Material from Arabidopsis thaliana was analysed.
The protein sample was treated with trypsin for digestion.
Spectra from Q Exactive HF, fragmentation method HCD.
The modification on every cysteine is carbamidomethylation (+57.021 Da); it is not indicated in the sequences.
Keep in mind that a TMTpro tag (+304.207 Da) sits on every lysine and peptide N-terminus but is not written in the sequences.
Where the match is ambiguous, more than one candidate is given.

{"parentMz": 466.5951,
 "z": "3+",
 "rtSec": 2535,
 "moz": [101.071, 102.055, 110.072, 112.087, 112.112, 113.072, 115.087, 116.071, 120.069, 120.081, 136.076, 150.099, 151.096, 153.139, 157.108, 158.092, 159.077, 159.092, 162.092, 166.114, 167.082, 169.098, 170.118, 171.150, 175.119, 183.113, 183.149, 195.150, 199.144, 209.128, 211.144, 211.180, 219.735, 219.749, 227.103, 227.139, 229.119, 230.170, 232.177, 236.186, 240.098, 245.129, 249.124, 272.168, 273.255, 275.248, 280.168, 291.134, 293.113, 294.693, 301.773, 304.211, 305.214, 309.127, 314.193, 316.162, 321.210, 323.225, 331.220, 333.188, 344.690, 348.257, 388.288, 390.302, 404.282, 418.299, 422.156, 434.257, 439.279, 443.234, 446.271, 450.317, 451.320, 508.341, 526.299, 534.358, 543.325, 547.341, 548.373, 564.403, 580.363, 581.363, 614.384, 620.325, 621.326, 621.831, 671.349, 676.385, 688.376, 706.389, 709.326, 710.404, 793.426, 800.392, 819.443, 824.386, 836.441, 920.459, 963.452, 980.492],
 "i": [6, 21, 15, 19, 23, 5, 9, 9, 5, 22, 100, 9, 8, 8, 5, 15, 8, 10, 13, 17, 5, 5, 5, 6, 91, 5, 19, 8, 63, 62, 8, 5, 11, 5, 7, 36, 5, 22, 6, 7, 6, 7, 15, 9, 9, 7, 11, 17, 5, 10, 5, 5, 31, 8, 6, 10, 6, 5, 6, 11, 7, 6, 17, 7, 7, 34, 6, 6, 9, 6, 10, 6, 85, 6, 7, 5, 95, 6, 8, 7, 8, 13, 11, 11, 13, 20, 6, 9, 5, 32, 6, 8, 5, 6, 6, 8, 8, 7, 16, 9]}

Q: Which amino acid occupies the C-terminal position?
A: Arginine, R.

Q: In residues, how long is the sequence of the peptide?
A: Residues: 8.

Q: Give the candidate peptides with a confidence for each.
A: IYEEVERR 0.99

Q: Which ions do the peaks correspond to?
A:
immonium E: 102.055
immonium R-NH3: 112.087
immonium Y: 136.076
y1-H2O: 157.108
y1-NH3: 158.092
y2^2: 166.114
y1: 175.119
y4^2: 280.168
cleaved tag: 305.214
y2-NH3: 314.193
y2: 331.220
y5^2: 344.690
a1: 390.302
b1: 418.299
int YEE: 422.156
y3-NH3: 443.234
b2: 581.363
y5-NH3: 671.349
y5: 688.376
b3: 710.404
y6-NH3: 800.392
y7-NH3: 963.452